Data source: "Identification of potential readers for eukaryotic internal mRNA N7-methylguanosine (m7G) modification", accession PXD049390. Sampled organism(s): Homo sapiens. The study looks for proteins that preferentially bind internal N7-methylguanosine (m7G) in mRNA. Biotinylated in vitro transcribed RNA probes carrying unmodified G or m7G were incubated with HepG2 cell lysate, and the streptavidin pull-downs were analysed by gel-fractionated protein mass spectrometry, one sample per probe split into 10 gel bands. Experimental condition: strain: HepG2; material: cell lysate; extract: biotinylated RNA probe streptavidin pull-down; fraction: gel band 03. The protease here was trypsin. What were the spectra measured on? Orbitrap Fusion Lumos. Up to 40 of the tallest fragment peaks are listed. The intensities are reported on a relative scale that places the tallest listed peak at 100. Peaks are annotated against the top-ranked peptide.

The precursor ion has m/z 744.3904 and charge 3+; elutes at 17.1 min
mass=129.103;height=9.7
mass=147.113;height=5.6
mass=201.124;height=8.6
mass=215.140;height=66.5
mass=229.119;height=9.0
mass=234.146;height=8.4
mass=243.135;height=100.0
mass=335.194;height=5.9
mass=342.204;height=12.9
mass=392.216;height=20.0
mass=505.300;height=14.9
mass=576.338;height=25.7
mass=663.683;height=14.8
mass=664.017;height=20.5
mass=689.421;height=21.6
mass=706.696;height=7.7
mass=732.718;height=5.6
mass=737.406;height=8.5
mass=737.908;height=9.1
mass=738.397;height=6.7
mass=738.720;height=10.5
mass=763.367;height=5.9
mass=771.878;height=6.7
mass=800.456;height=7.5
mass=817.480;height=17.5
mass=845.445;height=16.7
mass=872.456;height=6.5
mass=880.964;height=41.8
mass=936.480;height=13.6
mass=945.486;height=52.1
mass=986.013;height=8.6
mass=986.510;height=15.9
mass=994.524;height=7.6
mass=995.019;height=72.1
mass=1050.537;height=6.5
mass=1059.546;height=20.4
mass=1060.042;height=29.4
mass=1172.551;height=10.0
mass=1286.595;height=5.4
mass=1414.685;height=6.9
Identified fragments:
mz,ion
129.103,y1-H2O
147.113,y1
201.124,int EV-CO
215.140,a2
229.119,int EV
234.146,y2
243.135,b2
335.194,y3
342.204,b3
392.216,y4
505.300,y5
576.338,y6
663.683,y18+++
664.017,y18+++ M+1
689.421,y7
706.696,y19+++
737.406,y13++
737.908,y13++ M+1
738.720,precursor-NH3+++
763.367,b13-NH3++
771.878,b13++
800.456,y8-NH3
817.480,y8
845.445,y15++
872.456,y16-NH3++
880.964,y16++
936.480,y17-H2O++
945.486,y17++
986.013,y18-H2O++
986.510,y18-NH3++
995.019,y18++
1050.537,y19-H2O++
1059.546,y19++
1060.042,y19++ M+1
1172.551,b10
1286.595,b11
1414.685,b12
Assignment: LEVQ(deam)ATDREENKQIALGTSK
Assignment confidence: 99%
Modified residues: deamidation on Q4
Calculated mass: 2230.1441 Da
Mass error: +2.4 ppm
Explained intensity: 97%
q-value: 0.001
Protein: DNA topoisomerase 1 (TOP1, P11387)
Residues: 701-720
Measured neutral mass: 2230.149 Da